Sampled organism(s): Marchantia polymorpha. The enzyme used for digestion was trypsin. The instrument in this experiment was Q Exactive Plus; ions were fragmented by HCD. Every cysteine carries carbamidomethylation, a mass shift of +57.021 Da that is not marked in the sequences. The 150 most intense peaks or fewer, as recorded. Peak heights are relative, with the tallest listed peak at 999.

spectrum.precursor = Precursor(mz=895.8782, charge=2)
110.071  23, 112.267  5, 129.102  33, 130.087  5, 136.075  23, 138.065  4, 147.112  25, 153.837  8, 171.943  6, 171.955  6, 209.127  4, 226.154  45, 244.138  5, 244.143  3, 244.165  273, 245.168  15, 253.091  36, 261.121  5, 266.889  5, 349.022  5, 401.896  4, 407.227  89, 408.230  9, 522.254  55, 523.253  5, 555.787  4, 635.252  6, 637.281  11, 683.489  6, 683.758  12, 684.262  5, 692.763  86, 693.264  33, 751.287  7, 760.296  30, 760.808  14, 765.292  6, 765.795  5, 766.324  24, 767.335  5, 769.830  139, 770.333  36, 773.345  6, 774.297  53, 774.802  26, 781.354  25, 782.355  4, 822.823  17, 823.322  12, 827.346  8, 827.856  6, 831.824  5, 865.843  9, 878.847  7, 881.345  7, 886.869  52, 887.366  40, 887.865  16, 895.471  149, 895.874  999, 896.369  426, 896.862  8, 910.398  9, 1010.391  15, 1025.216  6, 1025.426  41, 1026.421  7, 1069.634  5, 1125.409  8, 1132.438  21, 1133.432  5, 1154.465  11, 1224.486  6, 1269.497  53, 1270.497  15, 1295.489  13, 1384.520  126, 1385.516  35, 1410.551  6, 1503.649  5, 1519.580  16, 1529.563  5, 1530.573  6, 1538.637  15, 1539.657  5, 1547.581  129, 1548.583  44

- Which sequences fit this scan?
    HDTGRVDEDEDDYPK (99%)

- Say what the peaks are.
  110.071 immonium H, 129.102 y1-H2O, 130.087 y1-NH3, 136.075 immonium Y, 147.112 y1, 226.154 y2-H2O, 244.165 y2, 245.168 y2 iso1, 253.091 b2, 261.121 internal-YP, 407.227 y3, 408.230 y3 iso1, 522.254 y4, 523.253 y4 iso1, 635.252 b11^2, 637.281 y5, 683.758 b12-H2O^2, 684.262 b12-H2O^2 iso1, 692.763 b12^2, 693.264 b12^2 iso1, 765.292 b13-H2O^2, 765.795 b13-H2O^2 iso1, 766.324 y6, 769.830 y13^2, 770.333 y13^2 iso1, 774.297 b13^2, 774.802 b13^2 iso1, 781.354 b7, 782.355 b7 iso1, 822.823 b14^2, 823.322 b14^2 iso1, 827.346 y14^2, 881.345 y7, 886.869 p-H2O^2, 887.366 p-H2O^2 iso1, 887.865 p-H2O^2 iso2, 895.874 p^2, 896.369 p^2 iso1, 910.398 b8, 1010.391 y8, 1025.426 b9, 1026.421 b9 iso1, 1125.409 y9, 1154.465 b10, 1224.486 y10, 1269.497 b11, 1270.497 b11 iso1, 1384.520 b12, 1385.516 b12 iso1, 1519.580 a13, 1529.563 b13-H2O, 1530.573 b13-H2O iso1, 1547.581 b13, 1548.583 b13 iso1

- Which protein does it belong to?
  HTH La-type RNA-binding domain-containing protein (Mp_1g04820, A0AAF6ALK2), residues 213 to 227 (other genes whose proteins hold it: 1).

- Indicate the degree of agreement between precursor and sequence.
  The deviation from the calculated m/z of 895.8768 is +1.5 ppm.

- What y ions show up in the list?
  y1, y2, y3, y4, y5, y6, y7, y8, y9, y10, y13 and y14.